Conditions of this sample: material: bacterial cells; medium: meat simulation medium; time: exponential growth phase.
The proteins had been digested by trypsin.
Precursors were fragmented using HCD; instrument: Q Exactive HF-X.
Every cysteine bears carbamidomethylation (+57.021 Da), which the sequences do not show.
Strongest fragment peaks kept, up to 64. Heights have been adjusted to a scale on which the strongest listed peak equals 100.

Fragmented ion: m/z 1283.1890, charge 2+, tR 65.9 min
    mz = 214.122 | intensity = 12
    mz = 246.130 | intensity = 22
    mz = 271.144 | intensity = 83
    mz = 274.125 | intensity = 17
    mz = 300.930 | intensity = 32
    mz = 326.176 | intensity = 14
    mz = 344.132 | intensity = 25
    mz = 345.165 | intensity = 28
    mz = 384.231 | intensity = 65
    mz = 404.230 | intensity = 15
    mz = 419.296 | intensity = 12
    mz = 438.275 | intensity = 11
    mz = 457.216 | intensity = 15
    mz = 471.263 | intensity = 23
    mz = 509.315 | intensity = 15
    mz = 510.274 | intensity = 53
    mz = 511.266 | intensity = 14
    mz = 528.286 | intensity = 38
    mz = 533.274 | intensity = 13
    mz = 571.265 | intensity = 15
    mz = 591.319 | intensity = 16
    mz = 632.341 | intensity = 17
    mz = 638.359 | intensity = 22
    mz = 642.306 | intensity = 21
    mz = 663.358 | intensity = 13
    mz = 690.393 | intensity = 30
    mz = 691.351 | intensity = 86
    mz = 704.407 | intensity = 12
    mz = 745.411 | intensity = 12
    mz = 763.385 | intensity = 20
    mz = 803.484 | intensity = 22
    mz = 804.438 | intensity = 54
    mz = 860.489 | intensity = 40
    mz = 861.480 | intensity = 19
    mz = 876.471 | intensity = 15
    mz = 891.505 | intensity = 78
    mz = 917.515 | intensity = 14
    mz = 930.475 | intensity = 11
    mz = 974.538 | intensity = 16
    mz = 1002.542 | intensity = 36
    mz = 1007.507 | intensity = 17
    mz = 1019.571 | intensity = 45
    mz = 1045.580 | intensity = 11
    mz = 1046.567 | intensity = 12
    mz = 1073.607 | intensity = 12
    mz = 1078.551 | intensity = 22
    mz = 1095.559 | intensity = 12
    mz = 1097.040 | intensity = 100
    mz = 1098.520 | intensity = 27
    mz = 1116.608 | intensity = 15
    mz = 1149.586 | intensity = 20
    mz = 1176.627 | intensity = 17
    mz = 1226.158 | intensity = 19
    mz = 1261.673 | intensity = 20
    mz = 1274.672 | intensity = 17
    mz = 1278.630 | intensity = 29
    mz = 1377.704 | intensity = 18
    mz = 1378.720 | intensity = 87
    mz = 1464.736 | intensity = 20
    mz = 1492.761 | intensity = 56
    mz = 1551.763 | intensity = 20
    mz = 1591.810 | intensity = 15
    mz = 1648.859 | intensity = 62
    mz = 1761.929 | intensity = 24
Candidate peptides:
- [Carbamyl]-AVGLSGYLLGVNPFDQPGVEAYKK (0.90)
Mods: carbamylation on the N-terminus | Elemental formula: C118H181N29O35 | Calculated mass: 2564.3275 Da | Precursor error: +14.0 ppm | Bonds covered: 17 of 23 | Taxon: Brochothrix thermosphacta
Peaks accounted for: 438.275 y3 | 509.315 y4 | 638.359 y5 | 891.505 y8 | 1019.571 y9 | 1378.720 y12 | 1492.761 y13 | 1591.810 y14 | 1648.859 y15 | 1761.929 y16 | 1176.627 y22++ | 1226.158 y23++ | 214.122 b2 | 271.144 b3 | 384.231 b4 | 471.263 b5 | 528.286 b6 | 691.351 b7 | 804.438 b8 | 917.515 b9 | 974.538 b10 | 1073.607 b11 | 1002.542 y9-NH3 | 510.274 b6-H2O | 663.358 a7 | 1274.672 precursor-NH3++